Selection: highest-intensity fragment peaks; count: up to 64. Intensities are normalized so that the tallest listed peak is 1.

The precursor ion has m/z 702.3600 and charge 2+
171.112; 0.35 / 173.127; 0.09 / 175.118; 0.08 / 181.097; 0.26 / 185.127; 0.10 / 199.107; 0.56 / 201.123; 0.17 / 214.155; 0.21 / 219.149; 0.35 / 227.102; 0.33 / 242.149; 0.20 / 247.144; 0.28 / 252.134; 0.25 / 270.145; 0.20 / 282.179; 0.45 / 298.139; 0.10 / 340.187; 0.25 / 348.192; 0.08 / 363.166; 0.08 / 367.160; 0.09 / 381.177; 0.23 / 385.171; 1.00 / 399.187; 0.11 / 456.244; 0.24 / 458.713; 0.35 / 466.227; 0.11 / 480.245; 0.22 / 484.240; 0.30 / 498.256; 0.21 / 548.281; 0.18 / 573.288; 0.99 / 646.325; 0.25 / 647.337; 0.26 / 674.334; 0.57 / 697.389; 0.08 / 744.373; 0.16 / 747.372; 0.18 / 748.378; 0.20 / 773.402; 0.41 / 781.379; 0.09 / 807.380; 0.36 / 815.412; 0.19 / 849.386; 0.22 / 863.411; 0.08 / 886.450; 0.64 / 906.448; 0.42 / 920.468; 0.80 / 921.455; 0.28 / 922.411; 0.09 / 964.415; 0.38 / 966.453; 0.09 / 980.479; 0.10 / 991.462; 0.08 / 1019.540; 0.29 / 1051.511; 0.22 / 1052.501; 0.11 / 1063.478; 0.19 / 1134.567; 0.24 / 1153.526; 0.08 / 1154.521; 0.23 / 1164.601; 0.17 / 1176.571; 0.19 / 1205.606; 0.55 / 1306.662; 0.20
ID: PTADVFVTPAEEK [0.90]
Formula: C63H98N14O22 | Precursor error: +5.3 ppm | Bonds covered: 8 of 12 | Protein match: Ribosome biogenesis protein BRX1 homolog (BRIX1, Q8TDN6) | Taxon: Homo sapiens | Neutral mass: 1402.705 Da
Annotated peaks:
b4 385.171
y5 573.288
y8 920.468
y6 674.334
b2 199.107
y11 1205.606
y7 773.402
a2 171.112
int. VF-CO 219.149
b5 484.240
y9 1019.540
int. VF 247.144
b2-H2O 181.097
b3-H2O 252.134
y10 1134.567
a5 456.244
y12 1306.662
a3 242.149
b3 270.145
int. VT 201.123
int. TPAE 399.187
b5-H2O 466.227
int. PAE 298.139
b4-H2O 367.160
int. VT-CO 173.127
int. FVT 348.192

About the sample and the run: The sample analysed here came from Homo sapiens. Conditions of this sample: strain: U2OS; material: whole cell lysate; method: SILAC (light vs heavy arginine), Q Exactive Top10 DDA. Fragmentation method: HCD.